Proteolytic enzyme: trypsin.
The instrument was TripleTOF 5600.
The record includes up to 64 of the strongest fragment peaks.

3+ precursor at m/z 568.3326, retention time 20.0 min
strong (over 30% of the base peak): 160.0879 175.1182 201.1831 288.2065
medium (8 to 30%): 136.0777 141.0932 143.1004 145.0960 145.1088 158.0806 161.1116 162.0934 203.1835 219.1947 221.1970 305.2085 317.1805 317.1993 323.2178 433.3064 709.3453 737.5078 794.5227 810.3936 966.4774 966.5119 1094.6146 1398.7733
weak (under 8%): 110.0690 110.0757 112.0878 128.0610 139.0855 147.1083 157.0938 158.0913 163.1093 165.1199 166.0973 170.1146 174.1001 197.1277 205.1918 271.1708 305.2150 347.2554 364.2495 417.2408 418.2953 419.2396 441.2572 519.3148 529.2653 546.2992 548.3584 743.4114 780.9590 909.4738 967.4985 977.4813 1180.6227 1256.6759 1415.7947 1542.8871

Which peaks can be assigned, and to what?
m/z 175.12: y1 +R
m/z 288.21: y2 +L
m/z 417.24: y3 +E
m/z 709.35: y5 +YE
m/z 810.39: y6 +T
m/z 909.47: y7 +V
m/z 966.48: y8 +G
m/z 737.51: b1 +(+304.21)-K(+304.21)
m/z 794.52: b2 +G
m/z 1415.79: b7
m/z 158.09: y1-NH3
m/z 271.17: y2-NH3
m/z 529.27: y4-NH3
m/z 1398.77: b7-NH3
m/z 136.08: Imm-Y
m/z 305.21: cleaved tag

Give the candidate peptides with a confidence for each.
(+304.21)-K(+304.21)GVTYEELR, 0.99